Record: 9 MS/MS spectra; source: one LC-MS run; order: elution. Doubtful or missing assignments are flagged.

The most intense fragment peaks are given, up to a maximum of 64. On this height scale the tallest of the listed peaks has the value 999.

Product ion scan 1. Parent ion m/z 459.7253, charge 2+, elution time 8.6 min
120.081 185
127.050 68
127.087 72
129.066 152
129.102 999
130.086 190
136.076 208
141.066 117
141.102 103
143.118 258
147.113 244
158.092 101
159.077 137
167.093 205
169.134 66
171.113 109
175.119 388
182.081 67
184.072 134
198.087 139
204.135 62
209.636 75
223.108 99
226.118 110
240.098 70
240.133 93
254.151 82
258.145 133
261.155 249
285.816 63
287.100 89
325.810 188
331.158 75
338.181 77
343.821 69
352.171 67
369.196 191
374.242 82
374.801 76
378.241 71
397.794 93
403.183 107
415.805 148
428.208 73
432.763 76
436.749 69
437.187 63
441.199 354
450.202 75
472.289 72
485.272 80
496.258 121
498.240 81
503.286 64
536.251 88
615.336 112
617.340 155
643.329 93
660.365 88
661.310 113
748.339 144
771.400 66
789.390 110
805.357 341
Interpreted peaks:
ion	m/z
y1	175.119
y2	369.196
y3	498.240
y4	661.310
y4++	331.158
y5	748.339
y6	805.357
y6++	403.183
b2	171.113
b3	258.145
y1-NH3	158.092
y2-NH3	352.171
b3-H2O	240.133
a2	143.118
imm(Y)	136.076
Rank 1: LGSYEH(cam)R
Assignment confidence: 75%
Close rivals: something else - 25%

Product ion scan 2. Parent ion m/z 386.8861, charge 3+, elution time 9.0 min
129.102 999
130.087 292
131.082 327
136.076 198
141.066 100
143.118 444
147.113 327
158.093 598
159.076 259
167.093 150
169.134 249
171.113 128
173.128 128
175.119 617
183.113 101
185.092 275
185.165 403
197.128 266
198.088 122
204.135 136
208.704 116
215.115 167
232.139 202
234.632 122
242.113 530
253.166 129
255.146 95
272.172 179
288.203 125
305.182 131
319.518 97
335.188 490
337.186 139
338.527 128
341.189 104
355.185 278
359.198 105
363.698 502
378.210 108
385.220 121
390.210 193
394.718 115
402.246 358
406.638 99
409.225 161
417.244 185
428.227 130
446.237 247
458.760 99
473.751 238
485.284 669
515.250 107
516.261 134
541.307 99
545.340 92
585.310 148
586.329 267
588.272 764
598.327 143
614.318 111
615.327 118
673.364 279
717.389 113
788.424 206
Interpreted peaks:
ion	m/z
y1	147.113
y4	417.244
y5	545.340
y6	717.389
y6++	359.198
y7	788.424
y7++	394.718
y9++	473.751
b6	614.318
y1-H2O	129.102
y1-NH3	130.087
a2	185.165
Rank 1: VLSAAD(cam)KGNVK
Assignment confidence: 40%
Close rivals: something else - 60%

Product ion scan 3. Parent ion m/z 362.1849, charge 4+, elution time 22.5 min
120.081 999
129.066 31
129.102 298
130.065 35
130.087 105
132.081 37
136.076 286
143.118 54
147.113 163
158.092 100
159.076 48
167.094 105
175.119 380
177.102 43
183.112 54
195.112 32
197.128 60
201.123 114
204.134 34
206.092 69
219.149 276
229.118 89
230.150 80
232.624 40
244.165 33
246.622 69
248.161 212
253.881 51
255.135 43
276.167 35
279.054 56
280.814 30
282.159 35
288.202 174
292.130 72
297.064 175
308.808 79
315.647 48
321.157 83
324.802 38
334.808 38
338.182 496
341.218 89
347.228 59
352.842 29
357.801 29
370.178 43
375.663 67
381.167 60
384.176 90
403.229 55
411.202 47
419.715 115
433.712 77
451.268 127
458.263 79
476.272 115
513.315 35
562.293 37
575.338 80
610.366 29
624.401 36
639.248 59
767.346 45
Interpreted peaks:
ion	m/z
y1	175.119
y2	338.182
y3	451.268
b2++	158.092
b3++	255.135
b5	767.346
b5++	384.176
b6++	433.712
y2-NH3	321.157
y4-H2O	562.293
b3-NH3++	246.622
b5-NH3++	375.663
internal WH(cam)EE	639.248
imm(Y)	136.076
Rank 1: KWH(cam)EEVEIYR
Assignment confidence: 40%
Close rivals: (cam)-KWHEEVEIYR - 15%; something else - 45%

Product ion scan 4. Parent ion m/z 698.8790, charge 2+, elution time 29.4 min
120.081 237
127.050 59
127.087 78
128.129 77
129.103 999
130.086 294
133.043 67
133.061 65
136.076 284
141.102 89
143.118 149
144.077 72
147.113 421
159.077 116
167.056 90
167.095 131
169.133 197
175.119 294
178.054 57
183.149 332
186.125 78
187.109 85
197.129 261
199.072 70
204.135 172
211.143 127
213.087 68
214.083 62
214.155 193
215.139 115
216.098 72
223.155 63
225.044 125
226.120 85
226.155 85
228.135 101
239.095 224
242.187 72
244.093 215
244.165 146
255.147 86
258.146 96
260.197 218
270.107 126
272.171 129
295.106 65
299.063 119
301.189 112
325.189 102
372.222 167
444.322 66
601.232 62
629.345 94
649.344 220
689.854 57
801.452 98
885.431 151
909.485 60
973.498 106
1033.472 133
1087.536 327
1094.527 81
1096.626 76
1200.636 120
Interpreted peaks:
ion	m/z
y1	147.113
y2	260.197
y4	444.322
y8	801.452
y9	973.498
y10	1087.536
y11	1200.636
y12++	649.344
b2	197.129
y1-H2O	129.103
y1-NH3	130.086
y2-H2O	242.187
a2	169.133
internal PIN	325.189
Rank 1: VPIND(cam)GNGEAILK
Assignment confidence: 55%
Close rivals: VPINDGNGE(cam)AILK - 15%; something else - 30%

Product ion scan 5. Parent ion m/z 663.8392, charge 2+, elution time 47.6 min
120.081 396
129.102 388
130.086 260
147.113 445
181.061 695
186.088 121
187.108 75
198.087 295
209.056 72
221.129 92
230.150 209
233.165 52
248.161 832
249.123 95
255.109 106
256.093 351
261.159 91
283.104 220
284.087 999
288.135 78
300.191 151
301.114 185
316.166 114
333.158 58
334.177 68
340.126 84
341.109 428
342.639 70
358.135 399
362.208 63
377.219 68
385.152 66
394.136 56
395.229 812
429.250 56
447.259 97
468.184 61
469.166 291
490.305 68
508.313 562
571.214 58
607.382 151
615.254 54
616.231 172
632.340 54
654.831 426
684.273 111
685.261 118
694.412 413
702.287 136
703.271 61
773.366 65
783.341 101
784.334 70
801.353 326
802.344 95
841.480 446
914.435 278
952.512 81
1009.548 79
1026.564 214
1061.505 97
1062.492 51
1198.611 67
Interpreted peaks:
ion	m/z
y1	147.113
y2	248.161
y3	395.229
y4	508.313
y5	607.382
y6	694.412
y7	841.480
y9	1026.564
y10	1198.611
b2	301.114
b3	358.135
y1-H2O	129.102
y1-NH3	130.086
y2-H2O	230.150
y3-H2O	377.219
y4-H2O	490.305
y8-NH3	952.512
b2-H2O	283.104
b2-NH3	284.087
b3-H2O	340.126
b3-NH3	341.109
b4-H2O	468.184
b4-NH3	469.166
b5-H2O	615.254
b5-NH3	616.231
b6-H2O	702.287
b6-NH3	703.271
b7-H2O	801.353
b7-NH3	802.344
b8-H2O	914.435
b9-H2O	1061.505
b9-NH3	1062.492
precursor-H2O++	654.831
internal GQ	186.088
internal SV	187.108
internal FT-CO	221.129
internal LF-CO	233.165
internal FT	249.123
internal LF	261.159
internal SVL	300.191
internal FSV-H2O	316.166
internal GQF	333.158
internal FSV	334.177
internal LFT	362.208
internal FSVL	447.259
imm(F)	120.081
Rank 1: QD(cam)GQFSVLFTK
Assignment confidence: 85%
Close rivals: something else - 15%
PTMs: carbamidomethylation on D2
Calculated monoisotopic mass: 1325.6616 Da
Error: +1.7 ppm
Matched intensity: 81%
Backbone bonds with an ion: 10 of 10
Protein match: Alpha-2-HS-glycoprotein (AHSG, P12763)
Residues whose order the peaks leave open: none

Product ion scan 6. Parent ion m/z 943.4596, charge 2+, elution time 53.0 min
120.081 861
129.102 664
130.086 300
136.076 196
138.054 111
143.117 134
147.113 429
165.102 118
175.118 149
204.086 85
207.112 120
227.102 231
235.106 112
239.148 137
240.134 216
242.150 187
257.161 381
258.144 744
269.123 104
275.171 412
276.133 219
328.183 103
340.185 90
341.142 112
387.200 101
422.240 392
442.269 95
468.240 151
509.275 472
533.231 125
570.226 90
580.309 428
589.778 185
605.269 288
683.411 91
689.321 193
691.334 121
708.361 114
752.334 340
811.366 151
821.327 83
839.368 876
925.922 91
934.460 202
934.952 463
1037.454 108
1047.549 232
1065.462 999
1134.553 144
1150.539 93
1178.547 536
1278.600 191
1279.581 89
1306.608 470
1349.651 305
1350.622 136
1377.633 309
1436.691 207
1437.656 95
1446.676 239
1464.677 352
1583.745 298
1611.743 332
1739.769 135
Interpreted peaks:
ion	m/z
y1	147.113
y2	275.171
y3	422.240
y4	509.275
y5	580.309
y6	708.361
y9	1047.549
b5	605.269
b6	752.334
b7	839.368
b9	1065.462
b9++	533.231
b10	1178.547
b10++	589.778
b11	1306.608
b12	1377.633
b12++	689.321
b13	1464.677
b14	1611.743
y1-H2O	129.102
y1-NH3	130.086
y2-H2O	257.161
y2-NH3	258.144
y6-NH3	691.334
b13-H2O	1446.676
a12	1349.651
a14	1583.745
precursor-H2O++	934.460
precursor-NH3++	934.952
internal FS-CO	207.112
internal PE	227.102
internal FS	235.106
internal LQ	242.150
internal FQ	276.133
internal PEL	340.185
imm(F)	120.081
Rank 1: (fo)-RFGSEFSPELQASFQK
Assignment confidence: 35%
Close rivals: something else - 65%

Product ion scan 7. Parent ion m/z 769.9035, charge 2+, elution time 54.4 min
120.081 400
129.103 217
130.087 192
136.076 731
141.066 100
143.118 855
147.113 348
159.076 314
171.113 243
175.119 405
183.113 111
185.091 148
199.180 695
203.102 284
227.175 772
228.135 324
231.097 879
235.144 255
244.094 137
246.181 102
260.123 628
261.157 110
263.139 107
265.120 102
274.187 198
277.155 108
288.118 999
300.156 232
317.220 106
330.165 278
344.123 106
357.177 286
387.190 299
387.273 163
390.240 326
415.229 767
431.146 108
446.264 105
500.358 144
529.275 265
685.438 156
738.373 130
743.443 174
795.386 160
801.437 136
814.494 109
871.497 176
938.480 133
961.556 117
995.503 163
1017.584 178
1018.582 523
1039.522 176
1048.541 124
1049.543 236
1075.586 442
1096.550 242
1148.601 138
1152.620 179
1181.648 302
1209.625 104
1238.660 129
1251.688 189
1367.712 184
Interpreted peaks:
ion	m/z
y1	147.113
y2	246.181
y3	317.220
y4	446.264
y6	738.373
y8	938.480
y9	1039.522
y10	1152.620
y11	1251.688
b1	159.076
b2	288.118
b3	387.190
b7	801.437
y1-H2O	129.103
y1-NH3	130.087
a2	260.123
internal EAV	300.156
imm(Y)	136.076
Rank 1: (cam)-TEVLTSLYEEAVK
Assignment confidence: 70%
Close rivals: TE(cam)VLTSLYEEAVK - 10%; something else - 20%

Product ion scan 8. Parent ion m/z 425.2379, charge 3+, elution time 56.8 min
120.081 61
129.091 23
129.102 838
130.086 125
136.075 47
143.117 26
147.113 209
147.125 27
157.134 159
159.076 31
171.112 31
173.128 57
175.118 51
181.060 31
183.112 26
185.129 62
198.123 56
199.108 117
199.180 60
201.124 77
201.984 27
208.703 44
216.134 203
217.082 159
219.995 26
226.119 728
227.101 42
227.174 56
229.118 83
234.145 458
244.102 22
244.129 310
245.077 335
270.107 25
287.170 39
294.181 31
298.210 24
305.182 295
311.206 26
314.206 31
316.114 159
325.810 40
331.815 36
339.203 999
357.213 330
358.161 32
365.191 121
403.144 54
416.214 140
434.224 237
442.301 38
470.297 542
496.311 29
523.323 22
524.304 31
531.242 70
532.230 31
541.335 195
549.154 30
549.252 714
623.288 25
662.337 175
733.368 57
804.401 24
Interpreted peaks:
ion	m/z
y1	147.113
y2	234.145
y3	305.182
y4	434.224
y5	549.252
y6	662.337
y7	733.368
b2	244.129
b3	357.213
b4	470.297
b5	541.335
y1-NH3	130.086
y3-H2O	287.170
y4-H2O	416.214
y5-H2O	531.242
y5-NH3	532.230
b2-H2O	226.119
b3-H2O	339.203
b5-H2O	523.323
a1	129.102
a2	216.134
a4	442.301
internal LA-CO	157.134
internal AS	159.076
internal SI-CO	173.128
internal SI-H2O	183.112
internal LA	185.129
internal IL-CO	199.180
internal SI	201.124
internal DE-CO	217.082
internal IL	227.174
internal ID	229.118
internal DE	245.077
internal ILA	298.210
internal SIL	314.206
internal DEA	316.114
internal IDE	358.161
internal DEAS	403.144
Rank 1: (cam)-VSILAAIDEASK
Assignment confidence: 75%
Close rivals: something else - 25%

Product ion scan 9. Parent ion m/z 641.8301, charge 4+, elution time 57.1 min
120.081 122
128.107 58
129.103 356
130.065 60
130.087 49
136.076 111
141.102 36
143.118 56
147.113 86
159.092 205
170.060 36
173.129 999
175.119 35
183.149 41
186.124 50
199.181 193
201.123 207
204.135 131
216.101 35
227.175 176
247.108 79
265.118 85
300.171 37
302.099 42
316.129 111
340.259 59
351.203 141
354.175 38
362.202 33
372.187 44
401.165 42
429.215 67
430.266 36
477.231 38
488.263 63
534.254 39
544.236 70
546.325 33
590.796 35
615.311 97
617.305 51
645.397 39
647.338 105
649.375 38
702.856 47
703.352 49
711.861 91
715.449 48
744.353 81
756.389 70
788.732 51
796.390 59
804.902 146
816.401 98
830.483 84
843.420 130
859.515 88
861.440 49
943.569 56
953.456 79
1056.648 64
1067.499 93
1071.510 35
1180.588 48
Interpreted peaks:
ion	m/z
y1	147.113
y2	204.135
y3	351.203
y4	488.263
y5	617.305
y7	816.401
y8	953.456
y8++	477.231
y9	1067.499
y9++	534.254
y10	1180.588
y10++	590.796
y11++	647.338
y12++	711.861
y13++	804.902
y14++	861.440
y20+++	788.732
b2	201.123
b7	744.353
b8	843.420
y1-H2O	129.103
y1-NH3	130.087
y2-H2O	186.124
y12-H2O++	702.856
y12-NH3++	703.352
y13-NH3++	796.390
a2	173.129
internal LL-CO	199.181
internal LL	227.175
internal IW	300.171
internal ED(cam)	302.099
internal WE	316.129
internal GGKE	372.187
internal ED(cam)V	401.165
internal IWE	429.215
imm(F)	120.081
imm(W)	159.092
Rank 1: TVGGKED(cam)VIWELLNHAQEHFGK
Assignment confidence: 30%
Close rivals: TVGGKE(cam)DVIWELLNHAQEHFGK - 20%; (cam)-TVGGKEDVIWELLNHAQEHFGK - 15%; TVGGK(cam)EDVIWELLNHAQEHFGK - 5%; something else - 30%

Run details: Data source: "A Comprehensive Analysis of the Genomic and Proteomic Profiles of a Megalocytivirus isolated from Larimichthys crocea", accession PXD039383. This one is from Megalocytivirus sp. Genome sequencing and label-free proteomics of a megalocytivirus strain isolated from large yellow croaker, aimed at cataloguing the viral proteins. One run analyses the supernatant of virus-infected MFF-1 cells and one analyses sucrose-gradient purified virions. Lysis in urea/SDS buffer, reduction with DTT, alkylation with iodoacetamide, acetone precipitation, trypsin digestion, C18 desalting; nanoLC C18 with Q Exactive HF, data-dependent acquisition, m/z 350-1500. Sample details: strain: FD201807; material: supernatant of virus-infected cells; genome: OQ475017. Proteolysis was carried out with trypsin. Instrument and fragmentation method: Q Exactive HF, HCD.